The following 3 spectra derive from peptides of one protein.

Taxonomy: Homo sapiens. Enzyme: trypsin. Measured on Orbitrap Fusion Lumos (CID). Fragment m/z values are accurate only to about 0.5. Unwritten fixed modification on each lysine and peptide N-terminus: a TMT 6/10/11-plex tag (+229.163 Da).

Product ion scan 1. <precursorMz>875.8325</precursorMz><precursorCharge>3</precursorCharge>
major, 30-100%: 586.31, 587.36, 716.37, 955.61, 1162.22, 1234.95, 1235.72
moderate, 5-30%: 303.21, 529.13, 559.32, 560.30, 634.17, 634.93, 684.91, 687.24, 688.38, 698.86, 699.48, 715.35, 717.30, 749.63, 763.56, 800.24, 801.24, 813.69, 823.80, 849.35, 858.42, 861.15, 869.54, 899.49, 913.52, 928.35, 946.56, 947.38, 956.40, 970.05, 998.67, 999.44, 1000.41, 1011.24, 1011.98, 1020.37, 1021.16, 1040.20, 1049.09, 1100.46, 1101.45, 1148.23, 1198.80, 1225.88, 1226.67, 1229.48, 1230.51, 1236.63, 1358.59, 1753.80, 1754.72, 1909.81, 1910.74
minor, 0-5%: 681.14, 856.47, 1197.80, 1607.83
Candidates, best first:
* KEPPKEETAQLTGPEAGR: confident, 99%
Fragment annotation:
m/z 303.21: y3
m/z 529.13: y5
m/z 559.32: a1
m/z 586.31: y6
m/z 587.36: b1
m/z 687.24: y7
m/z 688.38: a2
m/z 698.86: b6++
m/z 716.37: b2
m/z 717.30: b2 isotope
m/z 763.56: b7++
m/z 800.24: y8
m/z 801.24: y8 isotope
m/z 849.35: b9++ or y14-H2O++
m/z 858.42: y14++
m/z 913.52: b10++
m/z 928.35: y9
m/z 946.56: y16-H2O++
m/z 955.61: y16++
m/z 970.05: b11++
m/z 999.44: y10
m/z 1000.41: y10 isotope
m/z 1020.37: b12++ or y17++
m/z 1040.20: b13-H2O++
m/z 1049.09: b13++
m/z 1100.46: y11
m/z 1101.45: y11 isotope
m/z 1162.22: b15++
m/z 1197.80: b16++
m/z 1226.67: b17++
m/z 1229.48: y12
m/z 1230.51: y12 isotope
m/z 1358.59: y13
m/z 1909.81: y16
m/z 1910.74: y16 isotope

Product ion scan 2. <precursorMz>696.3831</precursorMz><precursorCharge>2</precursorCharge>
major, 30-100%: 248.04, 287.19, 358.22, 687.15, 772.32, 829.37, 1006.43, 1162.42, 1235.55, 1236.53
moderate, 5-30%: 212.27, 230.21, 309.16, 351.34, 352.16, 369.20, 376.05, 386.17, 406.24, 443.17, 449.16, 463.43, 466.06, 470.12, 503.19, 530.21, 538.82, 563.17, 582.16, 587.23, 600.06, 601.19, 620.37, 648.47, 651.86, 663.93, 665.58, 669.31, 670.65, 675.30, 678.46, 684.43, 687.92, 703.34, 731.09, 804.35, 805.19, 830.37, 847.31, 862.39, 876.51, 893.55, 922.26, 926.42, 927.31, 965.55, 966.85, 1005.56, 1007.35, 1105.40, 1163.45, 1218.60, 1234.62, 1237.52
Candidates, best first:
* GVGSGGQGPPPPR: confident, 99%
Fragment annotation:
m/z 287.19: b1
m/z 352.16: y3-NH3
m/z 358.22: a2
m/z 369.20: y3
m/z 386.17: b2
m/z 443.17: b3
m/z 449.16: y4-NH3
m/z 466.06: y4
m/z 530.21: b4
m/z 563.17: y5
m/z 587.23: b5
m/z 620.37: y6
m/z 687.15: parent-H2O++
m/z 772.32: b7
m/z 829.37: b8
m/z 830.37: b8 isotope
m/z 862.39: y9
m/z 926.42: b9
m/z 927.31: b9 isotope
m/z 1006.43: y11
m/z 1007.35: y11 isotope
m/z 1105.40: y12

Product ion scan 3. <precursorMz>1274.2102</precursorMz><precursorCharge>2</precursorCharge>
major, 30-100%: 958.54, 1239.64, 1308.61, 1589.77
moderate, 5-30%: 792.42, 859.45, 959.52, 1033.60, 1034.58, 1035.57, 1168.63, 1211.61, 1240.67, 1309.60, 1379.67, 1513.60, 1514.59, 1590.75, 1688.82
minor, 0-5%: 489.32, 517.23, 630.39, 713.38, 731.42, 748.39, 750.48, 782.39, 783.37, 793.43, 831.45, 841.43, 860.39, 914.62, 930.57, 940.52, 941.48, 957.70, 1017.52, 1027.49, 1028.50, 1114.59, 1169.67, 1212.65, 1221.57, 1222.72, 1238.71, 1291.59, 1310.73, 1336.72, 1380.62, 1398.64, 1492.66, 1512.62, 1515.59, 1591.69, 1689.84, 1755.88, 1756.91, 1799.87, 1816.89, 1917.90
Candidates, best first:
* EGTLTQVPLAPPPPGAPPSPAPAR: confident, 99%
Fragment annotation:
m/z 517.23: b3
m/z 630.39: b4
m/z 713.38: b5-H2O
m/z 731.42: b5
m/z 792.42: y8
m/z 793.43: y8 isotope
m/z 841.43: b6-H2O
m/z 859.45: b6
m/z 860.39: b6 isotope
m/z 930.57: a7
m/z 940.52: b7-H2O
m/z 958.54: b7
m/z 1017.52: y11
m/z 1114.59: y12
m/z 1168.63: b9
m/z 1169.67: b9 isotope
m/z 1211.61: y13
m/z 1212.65: y13 isotope
m/z 1239.64: b10
m/z 1240.67: b10 isotope
m/z 1308.61: y14
m/z 1309.60: y14 isotope
m/z 1336.72: b11
m/z 1379.67: y15
m/z 1380.62: y15 isotope
m/z 1589.77: y17
m/z 1590.75: y17 isotope
m/z 1688.82: y18
m/z 1689.84: y18 isotope
m/z 1755.88: b16
m/z 1756.91: b16 isotope
m/z 1917.90: y20

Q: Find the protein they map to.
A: Protein PRRC2A (PRRC2A, P48634).